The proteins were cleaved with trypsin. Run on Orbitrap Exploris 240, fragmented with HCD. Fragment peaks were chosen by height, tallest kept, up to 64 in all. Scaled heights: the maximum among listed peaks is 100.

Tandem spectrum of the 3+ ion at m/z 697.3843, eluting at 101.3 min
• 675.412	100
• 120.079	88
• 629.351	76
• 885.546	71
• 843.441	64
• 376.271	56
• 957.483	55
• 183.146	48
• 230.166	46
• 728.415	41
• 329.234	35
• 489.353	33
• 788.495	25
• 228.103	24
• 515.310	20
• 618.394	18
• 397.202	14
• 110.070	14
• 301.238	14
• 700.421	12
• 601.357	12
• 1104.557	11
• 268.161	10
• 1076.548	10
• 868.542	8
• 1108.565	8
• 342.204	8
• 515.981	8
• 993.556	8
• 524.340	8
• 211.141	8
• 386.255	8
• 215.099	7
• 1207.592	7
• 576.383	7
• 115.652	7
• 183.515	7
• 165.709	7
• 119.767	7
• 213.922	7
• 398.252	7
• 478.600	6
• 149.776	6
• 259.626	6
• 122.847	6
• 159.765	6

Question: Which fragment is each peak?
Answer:
376.27 y1
489.35 y2
618.39 y3
675.41 y4
788.50 y5
885.55 y6
329.23 b1
515.31 b2
629.35 b3
728.42 b4
843.44 b5
957.48 b6
1104.56 b7
301.24 a1
601.36 a3
700.42 a4
1076.55 a7
183.15 int. PI-CO
211.14 int. PI
215.10 int. VD
268.16 int. PIG
397.20 int. PIGE
120.08 immonium F
230.17 tag ion

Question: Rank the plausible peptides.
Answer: {"[+229.1629]-VWNVDNFTPIGEIK[+229.1629]": "99%"}